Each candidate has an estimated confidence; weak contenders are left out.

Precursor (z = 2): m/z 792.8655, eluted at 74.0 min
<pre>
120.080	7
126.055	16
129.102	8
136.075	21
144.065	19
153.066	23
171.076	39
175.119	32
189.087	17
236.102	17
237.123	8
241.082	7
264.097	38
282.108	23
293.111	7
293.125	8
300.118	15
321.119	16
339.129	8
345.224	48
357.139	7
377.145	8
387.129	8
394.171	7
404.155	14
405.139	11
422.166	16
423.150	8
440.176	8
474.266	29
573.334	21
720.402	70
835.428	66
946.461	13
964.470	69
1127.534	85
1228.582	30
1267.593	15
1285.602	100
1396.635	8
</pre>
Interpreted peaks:
y11 1285.602
y9 1127.534
y6 720.402
y8 964.470
y7 835.428
y3 345.224
y1 175.119
y10 1228.582
y4 474.266
b2-H2O 282.108
y5 573.334
immonium Y 136.075
a1 144.065
b2 300.118
y11-H2O 1267.593
y8-H2O 946.461
b3-H2O 339.129
b4-H2O 440.176
y12-NH3 1396.635
b3 357.139
immonium F 120.080
internal YE 293.111
Best match: (+42.01)-EQGTYEDFVEGLR
Probability correct: 99%
Mass error: +3.8 ppm; Matched intensity: 72%; Protein: Myosin light chain 4 (MYL4, P12829); Protein's organism: Homo sapiens; Order not fixed by the main ion series: E1-Q2, G11-L12

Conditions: Species: Homo sapiens. Sample details: clinical group: histologically normal; time: adult; material: heart; extract: SDS-PAGE gel protein fractionation; method: gel fractionation, LTQ Orbitrap Elite; fraction: 17. Proteins were proteolysed with trypsin. Fragmented by HCD.